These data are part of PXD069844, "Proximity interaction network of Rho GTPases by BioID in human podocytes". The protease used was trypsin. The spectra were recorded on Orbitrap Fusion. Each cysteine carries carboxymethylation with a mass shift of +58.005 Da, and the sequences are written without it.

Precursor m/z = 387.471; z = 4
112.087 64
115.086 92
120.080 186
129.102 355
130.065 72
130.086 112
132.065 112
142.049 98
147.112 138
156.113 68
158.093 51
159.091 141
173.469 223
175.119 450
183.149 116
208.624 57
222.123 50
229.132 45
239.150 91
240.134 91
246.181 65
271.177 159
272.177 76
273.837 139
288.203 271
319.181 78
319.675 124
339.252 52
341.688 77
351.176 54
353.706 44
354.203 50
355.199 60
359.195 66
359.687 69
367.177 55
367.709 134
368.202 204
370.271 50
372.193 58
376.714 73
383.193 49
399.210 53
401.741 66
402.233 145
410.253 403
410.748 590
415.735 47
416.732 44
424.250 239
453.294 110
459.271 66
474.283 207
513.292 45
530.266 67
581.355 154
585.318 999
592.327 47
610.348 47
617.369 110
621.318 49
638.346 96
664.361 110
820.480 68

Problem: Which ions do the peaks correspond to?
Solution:
112.087  immonium R-NH3
158.093  y1-NH3
159.091  immonium W
175.119  y1
222.123  b2-H2O
229.132  y3-NH3++
240.134  b2
271.177  y2-NH3
288.203  y2
319.675  b5++
341.688  y5-NH3++
359.195  b6-H2O++
359.687  b6-NH3++
368.202  b6++
399.210  int(QNR)
415.735  b7-H2O++
474.283  y3
585.318  y4-NH3
610.348  a5
621.318  b5-NH3
638.346  b5

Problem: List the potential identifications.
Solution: [-17.0265]-QKQNRPIPQWIR, very strong